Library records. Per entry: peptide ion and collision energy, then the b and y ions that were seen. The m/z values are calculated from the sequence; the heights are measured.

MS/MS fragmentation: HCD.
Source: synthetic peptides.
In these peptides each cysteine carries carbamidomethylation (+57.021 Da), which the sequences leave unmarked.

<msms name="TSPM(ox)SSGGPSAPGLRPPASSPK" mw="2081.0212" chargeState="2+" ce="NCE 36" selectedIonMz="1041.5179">
<mass>147.113 244.166 331.198 683.372 781.918 839.473 947.478 1106.632 1177.669 1361.754 1418.775 1475.797 1562.828 1649.861</mass>
<y>3 27 10 23 6 13 13 100 16 30 20 27 12 18</y>
<assignment>"y1" "y2" "y3" "y7" "y17++" "y8" "y20++" "y11" "y12" "y14" "y15" "y16" "y17" "y18"</assignment>
</msms>

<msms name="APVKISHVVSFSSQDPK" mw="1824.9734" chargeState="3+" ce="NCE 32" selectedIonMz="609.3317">
<mass>147.113 169.097 244.166 268.166 359.193 367.221 416.756 466.290 509.345 509.806 547.280 574.283 583.340 596.377 659.325 661.315 715.867 733.436 779.915 791.915 808.384 829.449 832.504 895.416 931.572 994.484 1018.604 1093.552</mass>
<y>18 23 100 9 6 37 34 13 3 10 2 6 3 2 2 22 2 31 11 3 18 11 11 58 7 37 2 6</y>
<assignment>"y1" "b2" "y2" "b3" "y3" "b7++" "b8++" "b9++" "b5" "b10++" "y10++" "y5" "b11++" "b6" "y12++" "y6" "y13++" "b7" "y14++" "b15++" "y7" "y15++" "b8" "y8" "b9" "y9" "b10" "y10"</assignment>
</msms>

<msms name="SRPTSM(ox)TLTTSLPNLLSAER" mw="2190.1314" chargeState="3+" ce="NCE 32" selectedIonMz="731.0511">
<mass>175.119 244.140 375.199 389.182 445.724 450.251 462.231 496.247 575.315 590.287 676.308 688.399 777.356 802.442 890.440 899.495 991.488 1012.579 1092.535 1099.611 1179.567 1200.658 1292.651 1301.706</mass>
<y>13 1 3 5 4 12 14 18 9 3 7 9 12 8 14 100 3 8 3 8 3 10 7 9</y>
<assignment>"y1" "b2" "y3" "b7++" "b8++" "y8++" "y4" "b9++" "y5" "b11++" "b6" "y6" "b7" "y7" "b8" "y8" "b9" "y9" "b10" "y10" "b11" "y11" "b12" "y12"</assignment>
</msms>

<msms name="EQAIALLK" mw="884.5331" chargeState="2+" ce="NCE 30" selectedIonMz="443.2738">
<mass>147.113 258.108 260.197 279.205 329.146 373.281 444.318 557.402 628.439 756.498</mass>
<y>30 9 46 2 2 27 100 35 87 2</y>
<assignment>"y1" "b2" "y2" "y5++" "b3" "y3" "y4" "y5" "y6" "y7"</assignment>
</msms>

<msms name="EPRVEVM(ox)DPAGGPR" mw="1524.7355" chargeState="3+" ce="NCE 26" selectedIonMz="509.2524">
<mass>277.656 329.193 335.169 355.695 383.204 386.215 408.687 429.213 457.252 486.726 535.253 554.305 611.315 650.327 669.331 710.383 816.367 857.419 972.445</mass>
<y>64 5 6 1 1 38 5 2 26 3 1 100 8 1 38 12 5 3 16</y>
<assignment>"y6++" "y3" "y7++" "b6++" "b3" "y4" "y8++" "b7++" "y5" "b8++" "b9++" "y6" "b5" "y12++" "y7" "b6" "y8" "b7" "b8"</assignment>
</msms>

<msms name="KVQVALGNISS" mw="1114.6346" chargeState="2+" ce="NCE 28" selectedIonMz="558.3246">
<mass>106.050 193.082 228.171 263.671 306.166 320.213 348.724 356.229 405.745 420.209 455.298 462.287 477.230 505.803 526.335 590.314 639.419 661.352 696.440 760.420 810.483 888.479 923.567 1010.599</mass>
<y>10 83 3 1 5 2 3 8 18 1 15 25 4 36 18 4 29 4 13 2 100 1 48 2</y>
<assignment>"y1" "y2" "b2" "b5++" "y3" "b6++" "b7++" "b3" "b8++" "y4" "b4" "b9++" "y5" "b10++" "b5" "y6" "b6" "y7" "b7" "y8" "b8" "y9" "b9" "b10"</assignment>
</msms>

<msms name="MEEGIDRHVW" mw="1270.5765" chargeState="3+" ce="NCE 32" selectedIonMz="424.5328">
<mass>205.097 261.090 304.166 413.222 441.224 441.733 506.254 570.775 597.326 712.353 825.437 831.367 882.458 968.425 1011.501</mass>
<y>100 27 30 6 11 19 18 14 21 59 20 10 76 6 8</y>
<assignment>"y1" "b2" "y2" "y6++" "y3" "y7++" "y8++" "y9++" "y4" "y5" "y6" "b7" "y7" "b8" "y8"</assignment>
</msms>